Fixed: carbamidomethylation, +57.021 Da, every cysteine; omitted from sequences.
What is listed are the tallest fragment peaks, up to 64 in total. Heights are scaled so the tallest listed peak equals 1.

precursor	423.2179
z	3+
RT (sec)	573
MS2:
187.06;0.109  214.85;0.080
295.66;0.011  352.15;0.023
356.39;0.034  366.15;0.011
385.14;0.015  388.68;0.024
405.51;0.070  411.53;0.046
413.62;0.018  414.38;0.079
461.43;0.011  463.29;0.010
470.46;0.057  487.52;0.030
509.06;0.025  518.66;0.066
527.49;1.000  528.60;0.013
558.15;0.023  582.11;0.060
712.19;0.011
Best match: DVNEVAHAERK
Est. probability: 90%
Modified residues: none | Precursor error: +0.2 ppm | Share of listed intensity explained: 71% | Bonds covered: 3 of 10 | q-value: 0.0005 | Source protein: DNA polymerase III PolC-type (polC, A0A2T5IK89) | Residues: 322-332
Assigned peaks: 356.39 = y(6)++; 470.46 = y(8)++; 527.49 = y(9)++; 352.15 = y(9)+++; 414.38 = y(3)-H2O; 187.06 = a(2)

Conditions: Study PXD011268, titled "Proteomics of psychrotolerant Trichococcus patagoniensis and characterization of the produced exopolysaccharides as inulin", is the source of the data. This one is from Trichococcus patagoniensis. Conditions of this sample: strain: DSM 18806T; material: cells; treatment: growth at 30 °C; extract: French press lysate, in-gel tryptic digest; fraction: gel slice d. Enzymatic digestion was performed using trypsin. Acquisition: CID on LTQ Orbitrap. Fragment m/z values are accurate only to about 0.5.